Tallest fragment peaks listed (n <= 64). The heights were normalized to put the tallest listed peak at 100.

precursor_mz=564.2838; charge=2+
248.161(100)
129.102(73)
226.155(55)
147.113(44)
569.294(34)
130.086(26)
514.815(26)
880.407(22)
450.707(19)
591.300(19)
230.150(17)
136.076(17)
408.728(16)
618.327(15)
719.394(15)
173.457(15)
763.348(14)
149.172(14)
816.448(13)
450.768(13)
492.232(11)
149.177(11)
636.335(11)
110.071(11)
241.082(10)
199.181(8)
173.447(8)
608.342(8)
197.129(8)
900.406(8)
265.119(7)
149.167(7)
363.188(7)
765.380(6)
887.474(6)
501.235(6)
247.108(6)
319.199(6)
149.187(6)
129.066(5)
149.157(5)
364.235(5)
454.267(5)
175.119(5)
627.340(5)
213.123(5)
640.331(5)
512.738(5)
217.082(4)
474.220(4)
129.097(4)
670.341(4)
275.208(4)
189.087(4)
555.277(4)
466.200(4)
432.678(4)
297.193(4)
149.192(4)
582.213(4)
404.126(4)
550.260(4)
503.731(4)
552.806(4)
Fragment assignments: 147.113 = y1; 248.161 = y2; 363.188 = y3; 492.232 = y4; 591.300 = y5; 719.394 = y6; 816.448 = y7; 408.728 = y7²⁺; 241.082 = b2; 636.335 = b6; 765.380 = b7; 880.407 = b8; 129.102 = y1-H2O; 130.086 = y1-NH3; 230.150 = y2-H2O; 474.220 = y4-H2O; 618.327 = b6-H2O; 608.342 = a6; 555.277 = prec-H2O²⁺; 189.087 = DT-CO internal; 217.082 = DT internal; 226.155 = PK internal; 297.193 = APK internal; 454.267 = PKVE internal; 569.294 = PKVED internal; 670.341 = PKVEDT internal
Top hit: (pyro)-QEAPKVEDTK [near certain]
Modifications: cyclisation to pyroglutamate on the N-terminus | Precursor error: +2.2 ppm | Backbone bonds with an ion: 8 of 9 | Protein match: Ion-translocating oxidoreductase complex subunit B (rnfB, D5RF75) | Residues: 340-349 | Taxon: Fusobacterium nucleatum

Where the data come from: The analysed material came from Fusobacterium nucleatum subsp. nucleatum ATCC 23726. Sample conditions: strain: ATCC 23726; material: cells; genome: NZ_CP028109.1. Protein cleavage by trypsin. Which instrument and fragmentation? Orbitrap Fusion and HCD.